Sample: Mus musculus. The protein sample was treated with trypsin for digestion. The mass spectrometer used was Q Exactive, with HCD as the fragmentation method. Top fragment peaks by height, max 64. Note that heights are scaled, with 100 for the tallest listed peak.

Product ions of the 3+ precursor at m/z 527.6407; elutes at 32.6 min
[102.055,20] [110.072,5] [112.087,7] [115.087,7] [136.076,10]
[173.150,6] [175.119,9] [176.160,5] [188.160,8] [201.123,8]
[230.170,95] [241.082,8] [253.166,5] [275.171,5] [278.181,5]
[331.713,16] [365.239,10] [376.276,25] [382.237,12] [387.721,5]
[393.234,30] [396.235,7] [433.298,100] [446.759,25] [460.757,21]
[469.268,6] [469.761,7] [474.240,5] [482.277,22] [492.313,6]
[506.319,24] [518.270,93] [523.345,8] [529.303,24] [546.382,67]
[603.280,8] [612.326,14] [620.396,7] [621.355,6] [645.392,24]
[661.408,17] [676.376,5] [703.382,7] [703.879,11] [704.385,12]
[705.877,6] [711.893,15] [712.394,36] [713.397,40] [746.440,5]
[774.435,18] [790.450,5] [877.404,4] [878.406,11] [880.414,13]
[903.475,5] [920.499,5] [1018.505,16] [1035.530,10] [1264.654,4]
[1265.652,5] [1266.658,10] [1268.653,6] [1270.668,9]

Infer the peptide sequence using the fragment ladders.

The precursor ion at m/z 527.6407 carries charge 3+, so its neutral mass is 1579.900 Da.

Starting from water plus a proton (19.018), the y series reads from the C-terminus:
y1 376.276: +357.258 = K(+229.16)
y2 433.298: +57.022 = G
y3 546.382: +113.084 = L/I
y4 661.408: +115.026 = D
y5 790.450: +129.042 = E
Whole peptide (MH+) minus the last y ion: 790.46 = unidentified residues

Here is the b series, read from the N-terminus and starting from a proton (1.007):
b1 393.234: +392.227 = Y with the terminal +229.16
b2 506.319: +113.085 = L/I
b(n) 920.499: +414.180 = unidentified residues
b(n) 1035.530: +115.031 = D
From: last b ion; to: whole peptide (MH+ - H2O); difference: 527.37 = unidentified residues

Given the precursor mass, the b ion at 506.319 and the y ion at 790.450 break bonds that are 285.15 apart: a gap consistent with E + R, or V + W

So far the sequence reads [TMT6plex]-YL{285.15}EDLGK[TMT6plex], with masses in place of the unread parts. Any L could be I.

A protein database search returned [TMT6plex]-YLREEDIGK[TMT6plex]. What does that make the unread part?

285.15 Da is RE, whose residues add up to 285.144.
Peptide mass: 1579.898 Da (calculated).

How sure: near certain
Fragment annotation: {"102.055": "imm. E", "112.087": "imm. R-NH3", "136.076": "imm. Y", "230.170": "whole tag", "331.713": "b3++", "365.239": "a1+", "376.276": "y1+", "387.721": "b4-NH3++", "393.234": "b1+", "396.235": "b4++", "433.298": "y2+", "460.757": "b5++", "506.319": "b2+", "518.270": "b6++", "546.382": "y3+", "645.392": "b3-NH3+", "661.408": "y4+", "774.435": "b4-NH3+", "790.450": "y5+", "903.475": "b5-NH3+", "920.499": "b5+", "1018.505": "b6-NH3+", "1035.530": "b6+"}